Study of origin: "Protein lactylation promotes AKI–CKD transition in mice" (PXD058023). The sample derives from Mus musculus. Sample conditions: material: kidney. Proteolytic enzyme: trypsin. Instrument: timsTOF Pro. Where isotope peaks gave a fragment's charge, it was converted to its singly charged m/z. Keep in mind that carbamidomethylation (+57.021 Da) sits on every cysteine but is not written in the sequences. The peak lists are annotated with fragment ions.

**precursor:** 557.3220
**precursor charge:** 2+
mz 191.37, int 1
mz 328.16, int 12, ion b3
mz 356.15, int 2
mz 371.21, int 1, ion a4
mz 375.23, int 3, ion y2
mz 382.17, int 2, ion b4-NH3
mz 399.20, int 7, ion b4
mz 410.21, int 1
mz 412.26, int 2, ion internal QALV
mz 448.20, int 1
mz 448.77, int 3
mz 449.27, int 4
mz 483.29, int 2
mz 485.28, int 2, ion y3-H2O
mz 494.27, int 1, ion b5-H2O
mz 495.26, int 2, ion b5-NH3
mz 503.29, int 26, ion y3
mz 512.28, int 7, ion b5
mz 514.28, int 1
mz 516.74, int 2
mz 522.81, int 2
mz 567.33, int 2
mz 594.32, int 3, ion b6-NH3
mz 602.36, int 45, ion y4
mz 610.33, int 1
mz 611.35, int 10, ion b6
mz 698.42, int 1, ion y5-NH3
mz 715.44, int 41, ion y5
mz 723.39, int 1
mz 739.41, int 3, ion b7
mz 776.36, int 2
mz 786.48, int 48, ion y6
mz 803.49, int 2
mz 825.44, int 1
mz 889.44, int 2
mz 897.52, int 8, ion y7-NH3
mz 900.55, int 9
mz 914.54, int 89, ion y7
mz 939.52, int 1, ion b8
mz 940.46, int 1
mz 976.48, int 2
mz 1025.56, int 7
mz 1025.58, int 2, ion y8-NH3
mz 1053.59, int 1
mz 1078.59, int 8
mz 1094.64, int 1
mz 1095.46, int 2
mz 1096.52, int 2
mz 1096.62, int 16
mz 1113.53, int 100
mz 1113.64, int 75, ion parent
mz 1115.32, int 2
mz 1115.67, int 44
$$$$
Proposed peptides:
1) AQQALVQK[+72.0211]R (strong)
Modifications: lactylation on K8; Theoretical neutral mass: 1112.6302 Da; Explained intensity: 63%; Cleavages seen: 7 of 8; Taxon: Mus musculus; Residues whose order the peaks leave open: A1-Q2